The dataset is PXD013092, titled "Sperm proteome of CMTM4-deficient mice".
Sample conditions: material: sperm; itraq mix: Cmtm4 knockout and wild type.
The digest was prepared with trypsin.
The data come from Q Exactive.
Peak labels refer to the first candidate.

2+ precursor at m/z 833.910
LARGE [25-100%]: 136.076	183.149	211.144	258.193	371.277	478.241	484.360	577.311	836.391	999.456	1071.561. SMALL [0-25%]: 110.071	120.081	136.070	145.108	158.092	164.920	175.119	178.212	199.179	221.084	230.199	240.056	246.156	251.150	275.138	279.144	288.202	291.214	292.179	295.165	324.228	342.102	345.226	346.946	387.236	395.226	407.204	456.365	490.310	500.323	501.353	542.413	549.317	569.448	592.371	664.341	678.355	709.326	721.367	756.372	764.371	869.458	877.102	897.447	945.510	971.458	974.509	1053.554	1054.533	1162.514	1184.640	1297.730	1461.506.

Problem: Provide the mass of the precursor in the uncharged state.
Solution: 1665.805 Da, from (m/z − 1.00728) × 2.

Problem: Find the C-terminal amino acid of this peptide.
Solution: Tyrosine, written Y.

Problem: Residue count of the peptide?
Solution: Residues: 13.

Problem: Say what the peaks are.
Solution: 295.165 -> y2 +IY; 292.179 -> b1 +(itraq4)-F; 407.204 -> b2 +D; 478.241 -> b3 +A; 577.311 -> b4 +V; 664.341 -> b5 +S; 721.367 -> b6 +G; 836.391 -> b7 +D; 999.456 -> b8 +Y; 1162.514 -> b9 +Y; 549.317 -> a4; 971.458 -> a8; 324.228 -> internal PII; 120.081 -> imm(F); 136.076 -> imm(Y); 145.108 -> tag ion

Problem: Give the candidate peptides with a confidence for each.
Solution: (itraq4)-FDAVSGDYYPIIY
How sure: 99%
Alternatives: n/a